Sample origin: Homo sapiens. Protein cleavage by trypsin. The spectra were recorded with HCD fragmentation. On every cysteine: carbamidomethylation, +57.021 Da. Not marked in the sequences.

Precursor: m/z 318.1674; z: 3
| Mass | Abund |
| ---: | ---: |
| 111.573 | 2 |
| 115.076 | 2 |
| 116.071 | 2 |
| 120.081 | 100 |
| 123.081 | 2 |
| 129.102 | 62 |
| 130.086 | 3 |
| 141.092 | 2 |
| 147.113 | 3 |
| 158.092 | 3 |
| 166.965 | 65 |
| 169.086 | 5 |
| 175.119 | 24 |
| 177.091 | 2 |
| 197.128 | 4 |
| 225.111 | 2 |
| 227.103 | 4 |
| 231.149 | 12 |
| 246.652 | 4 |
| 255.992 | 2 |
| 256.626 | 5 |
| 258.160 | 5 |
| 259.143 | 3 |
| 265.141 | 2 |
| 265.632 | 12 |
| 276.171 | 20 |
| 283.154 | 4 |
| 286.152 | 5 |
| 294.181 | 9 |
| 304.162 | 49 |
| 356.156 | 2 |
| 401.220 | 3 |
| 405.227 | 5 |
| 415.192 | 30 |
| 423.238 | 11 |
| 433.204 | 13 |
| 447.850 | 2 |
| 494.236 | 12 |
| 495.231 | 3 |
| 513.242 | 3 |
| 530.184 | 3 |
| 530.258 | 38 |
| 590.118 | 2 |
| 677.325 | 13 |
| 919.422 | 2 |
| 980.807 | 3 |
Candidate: FKFPEER - 98%
PTMs: none
Theoretical neutral mass: 951.4814 Da
Precursor mass error: -1.1 ppm
Matched intensity: 60%
Cleavages seen: 5 of 6
Protein: Polyadenylate-binding protein 5 (PABPC5, Q96DU9)
Location: 180-186
Species: Homo sapiens
Precursor neutral mass: 951.480 Da
What each peak is:
F immonium	120.081
y2	304.162
y4	530.258
y3-H2O	415.192
y1	175.119
b2	276.171
y5	677.325
y3	433.204
y4++	265.632
b3	423.238
b2-H2O	258.160
y2-H2O	286.152
b3-H2O	405.227
y4-H2O++	256.626
internal PE	227.103
b2-NH3	259.143
y1-NH3	158.092